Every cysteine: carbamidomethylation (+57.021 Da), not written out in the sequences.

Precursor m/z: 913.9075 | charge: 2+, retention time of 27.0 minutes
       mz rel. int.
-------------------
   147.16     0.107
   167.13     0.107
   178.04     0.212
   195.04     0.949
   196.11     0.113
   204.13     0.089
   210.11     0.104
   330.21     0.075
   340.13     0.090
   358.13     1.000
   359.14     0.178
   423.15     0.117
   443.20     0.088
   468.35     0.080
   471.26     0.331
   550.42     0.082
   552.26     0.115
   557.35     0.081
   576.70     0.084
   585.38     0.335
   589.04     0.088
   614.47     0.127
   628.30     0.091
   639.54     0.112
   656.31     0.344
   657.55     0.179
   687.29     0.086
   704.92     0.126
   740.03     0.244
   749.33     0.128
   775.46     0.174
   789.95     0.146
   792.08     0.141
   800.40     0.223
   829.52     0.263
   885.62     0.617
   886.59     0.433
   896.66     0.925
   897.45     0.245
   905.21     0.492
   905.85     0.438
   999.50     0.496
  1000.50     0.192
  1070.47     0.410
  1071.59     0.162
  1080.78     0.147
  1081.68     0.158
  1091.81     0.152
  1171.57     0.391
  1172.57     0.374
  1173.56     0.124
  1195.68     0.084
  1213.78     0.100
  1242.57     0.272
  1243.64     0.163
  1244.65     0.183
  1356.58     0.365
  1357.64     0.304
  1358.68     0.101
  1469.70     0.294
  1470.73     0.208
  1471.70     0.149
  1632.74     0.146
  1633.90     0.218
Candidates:
#1 GHYLNATAGTCEEM[Dioxidation]IK | toss-up
#2 GHYLNATAGTCEEM[Dioxidation]LK | toss-up
Neutral mass: 1825.800 Da
Assigned peaks (best match): y1 (147.16), y3 (423.15), y4 (552.26), y8 (999.50), y9 (1070.47), y10 (1171.57), y11 (1242.57), y12 (1356.58), y13 (1469.70), y14 (1632.74), y15(2+) (885.62), b2 (195.04), b3 (358.13), b4 (471.26), b5 (585.38), b6 (656.31), b2-17 (178.04), b3-18 (340.13), a2 (167.13), a3 (330.21), a5 (557.35), a6 (628.30), a8 (800.40), a4 or b9(2+) (443.20), parent-18(2+) (905.21), parent-17(2+) (905.85), b3+i (359.14), y8+i (1000.50), y9+i (1071.59), y11+i (1243.64), y12+i (1357.64), y13+i (1470.73)

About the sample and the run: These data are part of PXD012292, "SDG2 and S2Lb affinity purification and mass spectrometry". The sample comes from Arabidopsis thaliana. Experimental condition: material: seedlings; time: 10 days old. Digestion was done with trypsin. The instrument was Orbitrap Fusion. Low-resolution MS/MS; allow 0.5 m/z on fragment masses.